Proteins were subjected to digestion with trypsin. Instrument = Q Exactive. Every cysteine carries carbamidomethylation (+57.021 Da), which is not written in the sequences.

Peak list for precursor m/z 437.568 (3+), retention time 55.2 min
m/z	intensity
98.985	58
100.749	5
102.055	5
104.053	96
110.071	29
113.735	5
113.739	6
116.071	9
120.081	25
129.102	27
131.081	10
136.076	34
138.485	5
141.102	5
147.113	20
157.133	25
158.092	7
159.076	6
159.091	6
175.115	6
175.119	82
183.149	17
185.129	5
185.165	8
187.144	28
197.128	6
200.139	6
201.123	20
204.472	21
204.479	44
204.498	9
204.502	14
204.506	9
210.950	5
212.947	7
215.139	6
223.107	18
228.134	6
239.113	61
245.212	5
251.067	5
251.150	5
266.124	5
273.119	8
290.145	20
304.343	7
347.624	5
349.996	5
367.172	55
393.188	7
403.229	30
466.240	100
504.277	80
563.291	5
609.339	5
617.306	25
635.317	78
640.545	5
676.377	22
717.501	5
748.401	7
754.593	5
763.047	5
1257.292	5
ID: THQVPLMTLDR [confident]
Mods: none; Molecular formula: C56H95N17O17S; Measured neutral mass: 1309.682 Da; Residues the ladder does not order: T1-H2
Labelled peaks:
y1 175.119
y2 290.145
y3 403.229
y4 504.277
y5 635.317
y6 748.401
b2 239.113
b3 367.172
b4 466.240
b5 563.291
b6 676.377
y1-NH3 158.092
y2-NH3 273.119
y5-H2O 617.306
internal-TL-CO 187.144
internal-VP 197.128
internal-QV-CO 200.139
internal-TL 215.139
internal-QV 228.134
internal-HQ 266.124
immonium M 104.053
immonium H 110.071